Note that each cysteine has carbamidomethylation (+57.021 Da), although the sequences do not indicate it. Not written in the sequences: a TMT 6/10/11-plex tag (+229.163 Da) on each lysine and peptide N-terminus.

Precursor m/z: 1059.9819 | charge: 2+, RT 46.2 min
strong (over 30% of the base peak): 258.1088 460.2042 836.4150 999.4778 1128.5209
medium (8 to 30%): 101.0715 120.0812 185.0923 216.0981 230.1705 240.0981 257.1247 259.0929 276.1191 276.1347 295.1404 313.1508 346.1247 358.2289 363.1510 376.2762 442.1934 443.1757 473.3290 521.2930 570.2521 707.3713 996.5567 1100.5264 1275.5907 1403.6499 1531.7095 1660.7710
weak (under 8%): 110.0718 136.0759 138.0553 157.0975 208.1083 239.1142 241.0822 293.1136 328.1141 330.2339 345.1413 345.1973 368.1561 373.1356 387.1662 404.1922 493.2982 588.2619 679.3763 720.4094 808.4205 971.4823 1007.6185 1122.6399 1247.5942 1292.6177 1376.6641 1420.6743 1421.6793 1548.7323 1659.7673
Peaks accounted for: immonium Q = 101.0715 | immonium F = 120.0812 | immonium Y = 136.0759 | int PS-CO = 157.0975 | int PS = 185.0923 | int SQ = 216.0981 | whole tag = 230.1705 | int QQ = 257.1247 | y2-H2O+ = 258.1088 | y2-NH3+ = 259.0929 | y2+ = 276.1191 | int FQ = 276.1347 | int EY = 293.1136 | int QPS-H2O = 295.1404 | int QPS = 313.1508 | a1+ = 330.2339 | y3-H2O+ = 345.1413 | y3-NH3+ = 346.1247 | b1+ = 358.2289 | y3+ = 363.1510 | int FQQ = 404.1922 | y4-H2O+ = 442.1934 | y4-NH3+ = 443.1757 | y4+ = 460.2042 | a2+ = 493.2982 | b2+ = 521.2930 | y5-H2O+ = 570.2521 | y5+ = 588.2619 | a3+ = 679.3763 | b3+ = 707.3713 | a4+ = 808.4205 | b4+ = 836.4150 | a5+ = 971.4823 | b5+ = 999.4778 | a6+ = 1100.5264 | b6+ = 1128.5209 | a7+ = 1247.5942 | b7+ = 1275.5907 | b8+ = 1403.6499 | b9+ = 1531.7095 | b10+ = 1659.7673 | b10+ 13C = 1660.7710
Sequences that fit: {"QYWEYEFQQQPSQE": "99%"}
Molecular formula: C94[13C]4H132N21[15N]O31 | Share of listed intensity explained: 84% | Cleavages seen: 12 of 13 | Organism: Mus musculus | Precursor neutral mass: 2117.949 Da | Specificity: one end was not made by the enzyme | Order not fixed by the main ion series: Q13-E14

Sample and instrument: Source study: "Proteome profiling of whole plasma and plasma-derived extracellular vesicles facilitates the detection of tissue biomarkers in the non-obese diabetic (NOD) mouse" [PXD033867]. Organism(s): Mus musculus. Recorded for this sample: strain: NOD; fraction: HiRIEF fraction 02. Enzyme used for proteolysis: trypsin. Fragmentation was carried out by HCD, with Q Exactive HF as the instrument.